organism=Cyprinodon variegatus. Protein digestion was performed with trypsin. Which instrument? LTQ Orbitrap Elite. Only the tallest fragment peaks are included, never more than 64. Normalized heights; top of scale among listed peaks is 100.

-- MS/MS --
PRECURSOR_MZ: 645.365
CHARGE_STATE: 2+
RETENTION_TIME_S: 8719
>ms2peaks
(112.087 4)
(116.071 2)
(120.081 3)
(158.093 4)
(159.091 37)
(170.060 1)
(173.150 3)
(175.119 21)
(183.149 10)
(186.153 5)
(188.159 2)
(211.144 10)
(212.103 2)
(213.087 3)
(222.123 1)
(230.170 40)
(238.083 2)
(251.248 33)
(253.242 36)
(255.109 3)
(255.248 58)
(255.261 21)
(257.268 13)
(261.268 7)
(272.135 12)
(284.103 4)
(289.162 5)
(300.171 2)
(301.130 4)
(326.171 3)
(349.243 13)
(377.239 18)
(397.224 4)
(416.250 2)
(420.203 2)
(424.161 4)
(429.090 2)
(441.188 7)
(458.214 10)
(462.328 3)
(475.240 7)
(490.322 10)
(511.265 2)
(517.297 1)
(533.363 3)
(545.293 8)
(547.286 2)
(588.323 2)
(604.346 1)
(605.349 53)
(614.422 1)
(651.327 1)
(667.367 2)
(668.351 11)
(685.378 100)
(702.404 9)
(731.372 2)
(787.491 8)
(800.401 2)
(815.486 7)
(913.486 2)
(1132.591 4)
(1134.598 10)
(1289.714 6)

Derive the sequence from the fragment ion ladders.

Precursor neutral mass is 1288.715 Da (m/z 645.365, charge state 2+).

y series, read from the C-terminus, beginning at water plus a proton (19.018):
y1 175.119: +156.101 = R
y2 289.162: +114.043 = N
y3 475.240: +186.078 = W
y4 588.323: +113.083 = L/I
y5 685.378: +97.055 = P
y6 800.401: +115.023 = D
y7 913.486: +113.085 = L/I
What is left from the last y ion to MH+: 376.24 = F with the terminal +229.16

b ladder, starting at 1.007 for a proton, read from the N-terminus:
b1 377.239: +376.232 = F with the terminal +229.16
b2 490.322: +113.083 = L/I
b3 605.349: +115.027 = D
b4 702.404: +97.055 = P
b5 815.486: +113.082 = L/I
Spacing between the final b ion and MH+ minus water: 456.23 = unidentified residues

Peptide: (tmt)-FLDPIWNR | calculated mass: 1288.713 Da. The masses do not tell L from I, so that choice is not read from the ladders.

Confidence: secure, 99%
Peak labels: [(175.119, "y1 +R"), (289.162, "y2 +N"), (475.240, "y3 +W"), (588.323, "y4 +I"), (685.378, "y5 +P"), (800.401, "y6 +D"), (913.486, "y7 +L"), (377.239, "b1 +(tmt)-F"), (490.322, "b2 +L"), (605.349, "b3 +D"), (702.404, "b4 +P"), (815.486, "b5 +I"), (158.093, "y1-NH3"), (272.135, "y2-NH3"), (458.214, "y3-NH3"), (668.351, "y5-NH3"), (349.243, "a1"), (462.328, "a2"), (787.491, "a5"), (1289.714, "prec"), (183.149, "internal-PI-CO"), (211.144, "internal-PI"), (213.087, "internal-DP"), (300.171, "internal-IW"), (301.130, "internal-WN"), (326.171, "internal-LDP"), (397.224, "internal-PIW"), (511.265, "internal-PIWN"), (112.087, "imm. R-NH3"), (120.081, "imm. F"), (159.091, "imm. W"), (230.170, "whole tag")]